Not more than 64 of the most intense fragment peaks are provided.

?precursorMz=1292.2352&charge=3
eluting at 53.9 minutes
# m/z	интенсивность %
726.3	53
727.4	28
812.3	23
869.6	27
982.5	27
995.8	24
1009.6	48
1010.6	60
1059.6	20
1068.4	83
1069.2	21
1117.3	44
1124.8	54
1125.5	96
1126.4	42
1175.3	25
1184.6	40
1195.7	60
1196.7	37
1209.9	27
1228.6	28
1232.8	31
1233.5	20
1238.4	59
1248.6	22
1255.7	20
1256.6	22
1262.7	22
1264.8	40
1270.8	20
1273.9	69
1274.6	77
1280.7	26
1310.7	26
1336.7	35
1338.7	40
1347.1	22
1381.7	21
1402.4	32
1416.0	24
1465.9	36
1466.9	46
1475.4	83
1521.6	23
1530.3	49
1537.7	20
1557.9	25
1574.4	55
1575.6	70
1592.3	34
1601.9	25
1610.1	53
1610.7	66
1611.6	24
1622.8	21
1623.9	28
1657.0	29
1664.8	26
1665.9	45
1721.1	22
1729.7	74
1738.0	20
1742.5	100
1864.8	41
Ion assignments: 1125.5 y20 2+, 1475.4 y27 2+, 1610.7 y30 2+, 1195.7 y10, 1124.8 y9, 1009.6 y8, 1864.8 b35 2+, 1196.7 y10 13C, 1623.9 y14, 1310.7 y11, 1175.3 b23-H2O 2+, 1347.1 y24 2+, 1059.6 y19-H2O 2+, 1233.5 b24 2+
Candidate peptides: {"AAQEQQAAQGAEQAQDNGPKDDN(deam)VVDADFKEVDEDK": "40%", "AAQEQQAAQGAEQAQDN(deam)GPKDDNVVDADFKEVDEDK": "30%", "something else": "30%"}
Observed mass: 3873.684 Da

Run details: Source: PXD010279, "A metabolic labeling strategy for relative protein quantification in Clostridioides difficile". The analysed material came from Clostridioides difficile 630. Conditions of this sample: strain: 630Δerm; material: cells; extract: cytosolic protein fraction; medium: brain heart infusion (BHI) complex medium; time: early stationary phase; internal standard: 15N-labelled cells grown on 15N-CDCM. enzyme=trypsin. Acquisition: CID on LTQ Orbitrap Velos. Low-resolution MS/MS; allow 0.5 m/z on fragment masses.